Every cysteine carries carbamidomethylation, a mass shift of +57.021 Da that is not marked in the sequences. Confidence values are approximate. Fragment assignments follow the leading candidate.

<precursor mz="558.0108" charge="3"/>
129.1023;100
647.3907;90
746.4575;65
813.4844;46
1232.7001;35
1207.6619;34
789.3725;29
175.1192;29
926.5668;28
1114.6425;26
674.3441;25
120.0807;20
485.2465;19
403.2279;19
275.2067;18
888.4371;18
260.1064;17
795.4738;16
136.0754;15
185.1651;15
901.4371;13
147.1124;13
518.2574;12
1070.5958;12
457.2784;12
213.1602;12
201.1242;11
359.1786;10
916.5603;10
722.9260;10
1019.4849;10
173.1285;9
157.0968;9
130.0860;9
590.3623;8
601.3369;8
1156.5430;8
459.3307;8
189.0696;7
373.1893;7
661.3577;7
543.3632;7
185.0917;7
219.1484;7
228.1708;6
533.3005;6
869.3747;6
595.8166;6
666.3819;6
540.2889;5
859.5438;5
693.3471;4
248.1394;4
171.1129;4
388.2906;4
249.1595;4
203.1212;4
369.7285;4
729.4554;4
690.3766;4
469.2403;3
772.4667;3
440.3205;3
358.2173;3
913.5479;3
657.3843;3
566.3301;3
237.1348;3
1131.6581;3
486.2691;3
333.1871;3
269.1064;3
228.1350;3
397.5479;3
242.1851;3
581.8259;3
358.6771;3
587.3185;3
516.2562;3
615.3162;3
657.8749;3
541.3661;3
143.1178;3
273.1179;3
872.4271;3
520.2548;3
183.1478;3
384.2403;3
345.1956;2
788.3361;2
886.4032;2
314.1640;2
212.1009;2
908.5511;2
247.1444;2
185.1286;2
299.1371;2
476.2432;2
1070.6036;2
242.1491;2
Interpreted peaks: y1 (147.11) | y2 (275.21) | y3 (388.29) | y4 (459.33) | y5 (590.36) | y6 (647.39) | y7 (746.46) | y8 (859.54) | y9 (916.56) | y12 (1131.66) | y12++ (566.33) | y13 (1232.70) | y14++ (666.38) | y15++ (722.93) | y16++ (772.47) | b2 (228.17) | b4 (440.32) | b5 (541.37) | b9 (813.48) | b10 (926.57) | y1-H2O (129.10) | y1-NH3 (130.09) | y12-NH3 (1114.64) | y14-H2O++ (657.38) | y14-NH3++ (657.87) | b8-H2O++ (369.73) | b9-H2O (795.47) | b10-H2O (908.55) | internal GL-CO (143.12) | internal VG (157.10) | internal GL (171.11) | internal VT-CO (173.13) | internal AL (185.13) | internal VL-CO (185.17) | internal GM (189.07) | internal VT (201.12) | internal VL (213.16) | internal LK (242.19) | internal GMA (260.11) | internal GGTG (273.12) | internal GMAL (373.19)
Peptide call: KVLVTGGTGLVGMALKK [99%]
Modified residues: none
Molecular formula: C75H138N20O20S
Calculated mass: 1671.0117 Da
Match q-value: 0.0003
Protein's organism: Nematostella vectensis
Neutral mass: 1671.011 Da

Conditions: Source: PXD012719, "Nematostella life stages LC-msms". Organism: Nematostella vectensis. Digestion enzyme: trypsin. Instrument for these spectra: Q Exactive. Note that fragments of known charge are reported as if singly charged.